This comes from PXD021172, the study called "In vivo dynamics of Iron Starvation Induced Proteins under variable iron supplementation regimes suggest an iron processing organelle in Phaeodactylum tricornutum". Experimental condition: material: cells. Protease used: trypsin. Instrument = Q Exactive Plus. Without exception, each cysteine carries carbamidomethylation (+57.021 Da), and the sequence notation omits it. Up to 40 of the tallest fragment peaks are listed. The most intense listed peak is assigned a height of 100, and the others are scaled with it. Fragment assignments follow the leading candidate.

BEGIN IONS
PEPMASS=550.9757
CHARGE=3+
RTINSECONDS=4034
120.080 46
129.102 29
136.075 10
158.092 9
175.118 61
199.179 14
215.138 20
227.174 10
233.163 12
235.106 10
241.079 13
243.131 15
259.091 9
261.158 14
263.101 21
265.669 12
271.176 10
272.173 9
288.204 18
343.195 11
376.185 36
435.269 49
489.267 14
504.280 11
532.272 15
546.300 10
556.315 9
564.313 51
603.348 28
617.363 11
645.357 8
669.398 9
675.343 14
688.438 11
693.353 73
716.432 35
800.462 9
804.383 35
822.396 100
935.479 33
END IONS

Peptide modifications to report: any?
No, none.

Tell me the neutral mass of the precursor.
Computed: 1649.905 Da. Method: (m/z − 1.00728) × 3.

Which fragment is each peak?
120.080: imm(F), 158.092: y1-NH3, 175.118: y1, 199.179: internal LL-CO, 215.138: internal LE-CO, 227.174: internal LL, 233.163: internal FL-CO, 235.106: internal DF-CO, 241.079: internal EE-H2O, 243.131: internal LE, 259.091: internal EE, 261.158: internal FL, 263.101: internal DF, 271.176: y2-NH3, 288.204: y2, 343.195: b3, 376.185: internal DFL, 435.269: y3, 489.267: internal DFLL, 504.280: internal KDFL, 546.300: y4-H2O, 564.313: y4, 603.348: b5, 675.343: y5-H2O, 688.438: a6, 693.353: y5, 716.432: b6, 804.383: y6-H2O, 822.396: y6, 935.479: y7

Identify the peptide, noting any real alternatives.
VKDFLLLEEEFIR
Confidence in the match: very strong

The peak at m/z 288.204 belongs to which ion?
The signal at m/z 288.204 corresponds to y2, namely the last 2 residues (IR), charge 1+.

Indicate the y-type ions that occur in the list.
y1, y2, y3, y4, y5, y6 and y7.